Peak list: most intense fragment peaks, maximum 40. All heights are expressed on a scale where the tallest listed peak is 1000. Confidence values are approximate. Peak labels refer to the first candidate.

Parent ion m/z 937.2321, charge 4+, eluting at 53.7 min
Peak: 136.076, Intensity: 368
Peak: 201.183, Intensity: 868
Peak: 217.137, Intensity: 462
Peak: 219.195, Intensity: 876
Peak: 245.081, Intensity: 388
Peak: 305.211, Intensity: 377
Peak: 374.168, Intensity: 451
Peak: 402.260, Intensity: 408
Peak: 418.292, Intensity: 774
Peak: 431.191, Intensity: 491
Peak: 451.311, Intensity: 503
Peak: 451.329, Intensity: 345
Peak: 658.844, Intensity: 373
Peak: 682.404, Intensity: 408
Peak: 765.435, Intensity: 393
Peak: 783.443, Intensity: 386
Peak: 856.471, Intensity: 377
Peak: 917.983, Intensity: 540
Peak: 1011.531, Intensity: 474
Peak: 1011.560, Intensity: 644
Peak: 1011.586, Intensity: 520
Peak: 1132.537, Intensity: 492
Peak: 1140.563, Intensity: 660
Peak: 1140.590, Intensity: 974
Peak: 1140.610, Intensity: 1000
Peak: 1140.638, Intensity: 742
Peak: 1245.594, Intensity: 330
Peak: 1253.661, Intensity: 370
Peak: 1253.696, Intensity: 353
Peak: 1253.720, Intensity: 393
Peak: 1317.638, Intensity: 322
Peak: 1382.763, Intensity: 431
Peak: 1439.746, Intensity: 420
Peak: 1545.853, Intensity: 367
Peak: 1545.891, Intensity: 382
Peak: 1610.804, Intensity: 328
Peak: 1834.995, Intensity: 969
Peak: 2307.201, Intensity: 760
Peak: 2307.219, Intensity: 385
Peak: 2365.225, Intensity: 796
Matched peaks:
451.311 → y1
856.471 → y4
1545.891 → y8
1834.995 → y11
917.983 → y11++
2307.219 → y15
418.292 → b1
682.404 → b3
783.443 → b4
1011.560 → b6
1140.610 → b7
1253.696 → b8
1439.746 → b10
765.435 → b4-H2O
374.168 → PFE internal
431.191 → EGPF internal
136.076 → Y immonium
305.211 → tag ion
Interpretation: [iTRAQ8plex]-LTYTLDEIEGPFEVSSDGTVK[iTRAQ8plex]FEEK[iTRAQ8plex], 90%
Elemental formula: C148[13C]21H265N36[15N]3O55 | Theoretical neutral mass: 3744.9754 Da | Error: -20.3 ppm | Share of listed intensity explained: 44% | Neutral mass: 3744.899 Da | Order taken from the database: T2-Y3, L5-D6, E9-G10, P11-V14, S15-D17, G18-K21, F22-E24

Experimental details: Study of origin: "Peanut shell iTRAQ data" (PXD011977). Organism of origin: Arachis hypogaea. The sample: run type: fraction series; material: shell; extract: high-pH reversed-phase peptide fraction; itraq channels: mixed treatment conditions. Digest: trypsin. Instrument for these spectra: TripleTOF 5600.